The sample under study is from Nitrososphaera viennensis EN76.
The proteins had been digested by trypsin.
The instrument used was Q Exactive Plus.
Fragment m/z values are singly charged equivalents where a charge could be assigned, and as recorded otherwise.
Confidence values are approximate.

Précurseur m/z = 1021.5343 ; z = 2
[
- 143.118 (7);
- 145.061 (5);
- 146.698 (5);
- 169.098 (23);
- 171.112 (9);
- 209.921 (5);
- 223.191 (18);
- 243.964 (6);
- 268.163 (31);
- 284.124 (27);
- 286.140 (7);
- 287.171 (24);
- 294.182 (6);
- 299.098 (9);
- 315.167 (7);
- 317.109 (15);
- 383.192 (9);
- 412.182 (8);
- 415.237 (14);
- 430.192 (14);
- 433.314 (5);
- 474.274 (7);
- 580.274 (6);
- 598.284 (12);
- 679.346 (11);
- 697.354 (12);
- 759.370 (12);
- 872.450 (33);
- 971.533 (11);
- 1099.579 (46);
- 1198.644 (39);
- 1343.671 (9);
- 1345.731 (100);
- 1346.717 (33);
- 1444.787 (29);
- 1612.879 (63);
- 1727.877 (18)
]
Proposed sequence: GSGIDPAVFVQVLNSTYFK
Chance of being right: 99%
Alternatives: none
Elemental formula: C95H144N22O28
Precursor mass error: +1.0 ppm
Bonds covered: 11 of 18
Protein match: Putative 2-hydroxy-3-oxopropionate reductase (garR, A0A060HIX3)
Location: 206-224
Taxon: Nitrososphaera viennensis
Order taken from the database: G1-S2, G3-I4, P6-A7, N14-Y17, F18-K19
Fragment assignments:
m/z 143.118: internal GI-28
m/z 145.061: b2
m/z 169.098: internal PA
m/z 171.112: internal GI
m/z 268.163: internal PAV
m/z 284.124: internal DPA
m/z 286.140: internal GID
m/z 287.171: a4
m/z 294.182: y2
m/z 315.167: b4
m/z 383.192: internal GIDP
m/z 412.182: b5-18
m/z 415.237: internal PAVF
m/z 430.192: b5
m/z 474.274: internal VFVQ
m/z 580.274: b7-18
m/z 598.284: b7
m/z 679.346: b8-18
m/z 697.354: b8
m/z 759.370: y6
m/z 872.450: y7
m/z 971.533: y8
m/z 1099.579: y9
m/z 1198.644: y10
m/z 1345.731: y11
m/z 1444.787: y12
m/z 1612.879: y14
m/z 1727.877: y15